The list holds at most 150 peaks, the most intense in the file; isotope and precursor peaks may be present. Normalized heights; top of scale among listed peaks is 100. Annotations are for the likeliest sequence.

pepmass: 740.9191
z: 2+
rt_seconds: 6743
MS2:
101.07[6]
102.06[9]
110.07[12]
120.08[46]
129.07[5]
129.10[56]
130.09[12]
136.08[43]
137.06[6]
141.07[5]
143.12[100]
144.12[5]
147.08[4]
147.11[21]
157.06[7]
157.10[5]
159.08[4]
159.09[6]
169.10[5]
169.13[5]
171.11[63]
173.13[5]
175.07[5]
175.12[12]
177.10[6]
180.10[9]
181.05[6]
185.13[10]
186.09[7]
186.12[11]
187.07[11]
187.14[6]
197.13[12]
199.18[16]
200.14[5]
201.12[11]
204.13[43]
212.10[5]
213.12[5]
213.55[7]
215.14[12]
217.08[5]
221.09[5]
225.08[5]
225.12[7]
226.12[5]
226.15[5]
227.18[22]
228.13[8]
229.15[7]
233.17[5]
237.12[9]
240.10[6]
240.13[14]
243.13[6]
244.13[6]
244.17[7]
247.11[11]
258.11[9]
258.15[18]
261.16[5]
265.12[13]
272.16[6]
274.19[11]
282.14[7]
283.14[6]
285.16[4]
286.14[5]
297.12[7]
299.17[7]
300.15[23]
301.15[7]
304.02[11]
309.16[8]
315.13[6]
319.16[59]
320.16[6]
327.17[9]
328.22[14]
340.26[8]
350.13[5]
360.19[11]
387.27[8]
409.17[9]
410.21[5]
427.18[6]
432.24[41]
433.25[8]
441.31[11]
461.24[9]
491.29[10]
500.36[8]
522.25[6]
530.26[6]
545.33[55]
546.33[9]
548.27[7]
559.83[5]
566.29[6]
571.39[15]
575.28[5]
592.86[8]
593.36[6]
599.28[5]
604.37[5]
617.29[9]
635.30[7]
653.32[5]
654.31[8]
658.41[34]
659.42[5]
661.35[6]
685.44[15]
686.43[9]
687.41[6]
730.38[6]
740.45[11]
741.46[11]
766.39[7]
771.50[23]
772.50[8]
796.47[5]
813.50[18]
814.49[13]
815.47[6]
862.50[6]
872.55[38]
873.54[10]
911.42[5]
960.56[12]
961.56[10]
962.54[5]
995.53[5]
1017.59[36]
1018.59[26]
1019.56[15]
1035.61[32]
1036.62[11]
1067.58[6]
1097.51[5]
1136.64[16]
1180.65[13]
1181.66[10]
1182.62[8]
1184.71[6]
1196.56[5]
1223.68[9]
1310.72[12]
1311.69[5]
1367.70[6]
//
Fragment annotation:
m/z 147.11: y(1) +K
m/z 204.13: y(2) +G
m/z 319.16: y(3) +D
m/z 432.24: y(4) +I
m/z 545.33: y(5) +L
m/z 658.41: y(6) +I
m/z 771.50: y(7) +L
m/z 872.55: y(8) +T
m/z 1035.61: y(9) +Y
m/z 1223.68: y(11) +ST
m/z 1310.72: y(12) +S
m/z 171.11: b(2) +GL
m/z 258.15: b(3) +S
m/z 129.10: y(1)-H2O
m/z 130.09: y(1)-NH3
m/z 186.12: y(2)-H2O
m/z 301.15: y(3)-H2O
m/z 559.83: y(10)-H2O²⁺
m/z 240.13: b(3)-H2O
m/z 327.17: b(4)-H2O
m/z 143.12: a(2)
m/z 147.08: int(SS-CO)
m/z 157.06: int(SS-H2O)
m/z 173.13: int(LS-CO)
m/z 175.07: int(SS)
m/z 187.14: int(TL-CO)
m/z 197.13: int(TL-H2O)
m/z 199.18: int(LI-CO)
m/z 201.12: int(LS)
m/z 215.14: int(TL)
m/z 227.18: int(LI)
m/z 237.12: int(TY-CO)
m/z 247.11: int(TY-H2O)
m/z 265.12: int(TY)
m/z 286.14: int(IDG)
m/z 328.22: int(TLI)
m/z 340.26: int(LIL)
m/z 441.31: int(TLIL)
m/z 491.29: int(YTLI)
m/z 136.08: immonium Y
m/z 144.12: a(2) M+1
m/z 320.16: y(3) M+1
m/z 433.25: y(4) M+1
m/z 659.42: y(6) M+1
m/z 772.50: y(7) M+1
m/z 1036.62: y(9) M+1
First choice: GLSSTYTLILIDGK
Probability: 99%
Monoisotopic mass: 1479.8185 Da; Backbone bonds with an ion: 11 of 13; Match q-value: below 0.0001; Measured neutral mass: 1479.824 Da; Order not fixed by the main ion series: G1-L2, S4-T5
Likely co-fragmented peptide: LGEYGFQNALIVR, 2+, precursor 740.40. Ions: y(1) 175.12, y(2) 274.19, b(3) 300.15, y(3) 387.27, y(4) 500.36, y(5) 571.39, y(6) 685.44, y(7) 813.50, y(8) 960.56, y(9) 1017.59, y(10) 1180.65

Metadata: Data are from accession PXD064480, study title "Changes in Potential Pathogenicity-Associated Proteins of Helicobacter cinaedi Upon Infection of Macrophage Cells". Sampled organism(s): Helicobacter cinaedi CCUG 18818 = ATCC BAA-847. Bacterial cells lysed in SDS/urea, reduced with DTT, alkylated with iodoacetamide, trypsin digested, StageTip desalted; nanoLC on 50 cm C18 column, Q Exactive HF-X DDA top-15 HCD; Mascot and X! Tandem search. Recorded for this sample: strain: ATCC BAA-847. Cleaved with trypsin.